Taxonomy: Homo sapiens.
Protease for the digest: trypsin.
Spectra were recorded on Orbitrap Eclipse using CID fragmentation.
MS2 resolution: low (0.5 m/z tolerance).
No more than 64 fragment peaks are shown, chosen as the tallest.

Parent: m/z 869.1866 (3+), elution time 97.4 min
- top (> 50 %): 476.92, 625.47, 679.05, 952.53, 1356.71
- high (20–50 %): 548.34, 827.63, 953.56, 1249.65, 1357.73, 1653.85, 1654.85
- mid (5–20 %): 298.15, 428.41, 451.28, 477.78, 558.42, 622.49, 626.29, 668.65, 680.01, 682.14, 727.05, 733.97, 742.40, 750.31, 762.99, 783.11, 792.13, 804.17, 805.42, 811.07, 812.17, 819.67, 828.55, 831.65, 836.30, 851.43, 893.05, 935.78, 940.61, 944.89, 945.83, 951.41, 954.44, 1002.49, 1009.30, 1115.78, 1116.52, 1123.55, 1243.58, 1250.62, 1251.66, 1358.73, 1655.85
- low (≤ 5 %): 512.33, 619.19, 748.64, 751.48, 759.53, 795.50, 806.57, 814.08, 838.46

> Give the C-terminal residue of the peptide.
Lysine, symbol K.

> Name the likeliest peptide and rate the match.
[TMTpro]-LLDLENIQIPEAPPPIPK[TMTpro], 0.99

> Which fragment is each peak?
{"y5²⁺": 428.41, "y1": 451.28, "y6²⁺": 476.92, "y7²⁺": 512.33, "y2": 548.34, "b7²⁺": 558.42, "b8²⁺": 622.49, "y9²⁺": 625.47, "b9²⁺": 679.05, "y10²⁺": 682.14, "b4": 759.53, "b11-H2O²⁺": 783.11, "b11²⁺": 792.13, "b12²⁺": 827.63, "y5-NH3": 838.46, "y6": 952.53, "y6 13C": 953.56, "b6": 1002.49, "b7": 1115.78, "b8": 1243.58, "y9": 1249.65, "y9 13C": 1250.62, "b9": 1356.71, "b9 13C": 1357.73, "b12": 1653.85, "b12 13C": 1654.85}

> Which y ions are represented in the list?
y1, y2, y5, y6, y7, y9 and y10.